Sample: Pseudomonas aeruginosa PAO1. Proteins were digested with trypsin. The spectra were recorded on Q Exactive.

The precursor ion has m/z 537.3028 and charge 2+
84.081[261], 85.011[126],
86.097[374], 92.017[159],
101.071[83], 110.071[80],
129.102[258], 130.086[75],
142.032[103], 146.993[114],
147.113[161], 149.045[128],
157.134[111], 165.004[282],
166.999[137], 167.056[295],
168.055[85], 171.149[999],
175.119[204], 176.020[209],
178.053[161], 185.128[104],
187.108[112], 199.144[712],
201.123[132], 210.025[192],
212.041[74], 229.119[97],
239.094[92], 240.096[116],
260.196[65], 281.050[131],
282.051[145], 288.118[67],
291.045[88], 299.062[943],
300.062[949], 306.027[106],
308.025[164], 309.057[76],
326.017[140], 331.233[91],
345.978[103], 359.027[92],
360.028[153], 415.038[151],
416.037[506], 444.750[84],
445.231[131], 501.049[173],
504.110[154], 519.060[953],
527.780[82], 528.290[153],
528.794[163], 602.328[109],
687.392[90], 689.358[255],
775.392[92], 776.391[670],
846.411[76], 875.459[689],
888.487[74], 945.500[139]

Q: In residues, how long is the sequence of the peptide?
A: Peptide length = 10 residues.

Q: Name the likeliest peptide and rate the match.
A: VVVSSGEQLR
Assignment confidence: firm, 99%

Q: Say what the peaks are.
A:
imm(L/I) 86.10
imm(Q) 101.07
a2 171.15
y1 175.12
b2 199.14
parent-NH3 2+ 528.79
y5 602.33
y6 689.36
y7 776.39
y8 875.46

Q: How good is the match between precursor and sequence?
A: By calculation the m/z is 537.3011, which means an error of +3.1 ppm.

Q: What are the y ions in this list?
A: y1, y5, y6, y7 and y8.